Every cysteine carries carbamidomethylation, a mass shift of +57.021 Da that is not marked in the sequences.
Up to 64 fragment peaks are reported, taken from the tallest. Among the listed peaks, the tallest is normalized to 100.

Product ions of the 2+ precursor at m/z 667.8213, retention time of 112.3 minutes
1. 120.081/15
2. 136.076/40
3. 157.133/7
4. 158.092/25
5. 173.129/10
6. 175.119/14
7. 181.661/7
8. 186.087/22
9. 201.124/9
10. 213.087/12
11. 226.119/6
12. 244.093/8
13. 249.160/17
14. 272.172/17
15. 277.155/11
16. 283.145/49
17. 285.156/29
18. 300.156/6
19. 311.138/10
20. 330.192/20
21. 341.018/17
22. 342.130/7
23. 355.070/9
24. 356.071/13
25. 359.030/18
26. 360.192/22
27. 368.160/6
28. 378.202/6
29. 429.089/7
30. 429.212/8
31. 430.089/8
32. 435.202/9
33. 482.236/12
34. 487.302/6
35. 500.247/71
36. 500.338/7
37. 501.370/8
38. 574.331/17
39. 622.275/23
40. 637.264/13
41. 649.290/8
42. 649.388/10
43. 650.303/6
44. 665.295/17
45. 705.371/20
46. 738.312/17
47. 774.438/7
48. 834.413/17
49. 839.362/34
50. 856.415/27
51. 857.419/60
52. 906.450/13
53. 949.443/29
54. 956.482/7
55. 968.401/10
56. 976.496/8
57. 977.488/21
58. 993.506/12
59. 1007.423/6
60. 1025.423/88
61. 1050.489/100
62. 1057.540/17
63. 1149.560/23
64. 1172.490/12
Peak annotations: 158.092 (a2+) | 175.119 (y1+) | 186.087 (b2+) | 285.156 (b3+) | 487.302 (y4+) | 574.331 (y5+) | 705.371 (y6+) | 834.413 (y7+) | 949.443 (y8+) | 1050.489 (y9+) | 1149.560 (y10+)
Top hit: NAVTDEMSAQLR (confidence 0.99)
Formula: C53H91N17O21S
Explained intensity: 25%
Cleavages seen: 8 of 11
Taxon: Mycobacterium tuberculosis
Neutral mass: 1333.628 Da

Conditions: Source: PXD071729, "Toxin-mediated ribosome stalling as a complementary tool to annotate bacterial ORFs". This one is from Mycobacterium tuberculosis H37Rv. Peptides were produced with trypsin as the protease. The measurements were made on Orbitrap Eclipse.